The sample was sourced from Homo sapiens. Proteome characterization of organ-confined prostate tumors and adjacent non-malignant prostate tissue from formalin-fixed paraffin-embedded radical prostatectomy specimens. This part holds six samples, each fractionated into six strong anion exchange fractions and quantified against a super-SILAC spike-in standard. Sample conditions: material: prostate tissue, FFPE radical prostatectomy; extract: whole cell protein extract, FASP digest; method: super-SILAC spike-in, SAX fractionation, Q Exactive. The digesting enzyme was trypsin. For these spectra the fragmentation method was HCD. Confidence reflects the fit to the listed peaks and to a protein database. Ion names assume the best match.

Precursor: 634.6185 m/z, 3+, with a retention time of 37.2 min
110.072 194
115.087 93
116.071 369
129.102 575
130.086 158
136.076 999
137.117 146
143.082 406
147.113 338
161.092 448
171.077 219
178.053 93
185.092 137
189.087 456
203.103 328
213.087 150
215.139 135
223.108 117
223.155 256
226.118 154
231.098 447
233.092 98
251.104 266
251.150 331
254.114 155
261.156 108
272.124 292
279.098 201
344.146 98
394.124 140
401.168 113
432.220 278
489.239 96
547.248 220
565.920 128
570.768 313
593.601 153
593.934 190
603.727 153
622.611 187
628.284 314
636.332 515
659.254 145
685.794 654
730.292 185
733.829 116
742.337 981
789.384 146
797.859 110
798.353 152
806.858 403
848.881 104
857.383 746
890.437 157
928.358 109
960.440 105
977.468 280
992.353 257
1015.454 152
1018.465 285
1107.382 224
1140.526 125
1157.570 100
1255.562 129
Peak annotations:
ion	m/z
imm. Y	136.076
y13++	742.337
y15++	857.383
y12++	685.794
y1-H2O+	129.102
b2+	189.087
a2+	161.092
int TE	231.098
y14++	806.858
y1+	147.113
int TT	203.103
y11++	628.284
y10++	570.768
b3-H2O+	272.124
y9+	977.468
y4+	432.220
int YS	251.104
y5+	547.248
b2-H2O+	171.077
int DY	279.098
y1-NH3+	130.086
y8+	890.437
y14-NH3++	798.353
int TE-H2O	213.087
y7+	789.384
int DDY	394.124
int TT-H2O	185.092
y11+	1255.562
y10+	1140.526
int YS-CO	223.108
y13-NH3++	733.829
b4-H2O+	401.168
y14-H2O++	797.859
y2+	261.156
y9-NH3+	960.440
int LDD	344.146
int YS-H2O	233.092
y9++	489.239
Peptide call: STTELDDYSTNKN[Deamidated]GNNK
Chance of being right: 0.98
Molecular formula: C76H120N22O35 | Monoisotopic mass: 1900.8286 Da | Cleavages seen: 13 of 16 | Species: Homo sapiens | Neutral mass: 1900.834 Da